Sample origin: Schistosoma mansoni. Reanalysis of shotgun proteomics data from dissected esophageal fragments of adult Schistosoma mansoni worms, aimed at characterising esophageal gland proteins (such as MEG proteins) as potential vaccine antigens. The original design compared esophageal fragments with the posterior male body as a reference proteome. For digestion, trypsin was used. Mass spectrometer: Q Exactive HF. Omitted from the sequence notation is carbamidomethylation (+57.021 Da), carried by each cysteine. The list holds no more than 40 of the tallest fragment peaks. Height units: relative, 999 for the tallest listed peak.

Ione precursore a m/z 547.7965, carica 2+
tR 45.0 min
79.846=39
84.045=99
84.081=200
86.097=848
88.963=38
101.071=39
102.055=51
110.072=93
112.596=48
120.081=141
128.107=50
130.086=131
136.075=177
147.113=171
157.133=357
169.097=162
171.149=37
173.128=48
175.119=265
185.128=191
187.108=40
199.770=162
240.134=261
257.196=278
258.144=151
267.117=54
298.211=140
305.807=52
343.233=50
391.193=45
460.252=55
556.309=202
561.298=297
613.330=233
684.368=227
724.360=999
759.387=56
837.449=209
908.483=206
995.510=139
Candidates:
  VSAIYGLTDR, 99%
Modified residues: none | Matched intensity: 54% | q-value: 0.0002
Fragment ions:
175.119,y1+
391.193,y3+
561.298,y5+
724.360,y6+
837.449,y7+
908.483,y8+
995.510,y9+
187.108,b2+
258.144,b3+
169.097,b2-H2O+
240.134,b3-H2O+
86.097,imm. L/I
136.075,imm. Y
Likely also present: AILLAGPPGTGK/2 at m/z 547.83, with y1+ 147.113, b2+ 185.128, b3+ 298.211, y6+ 556.309, y7+ 613.330, y8+ 684.368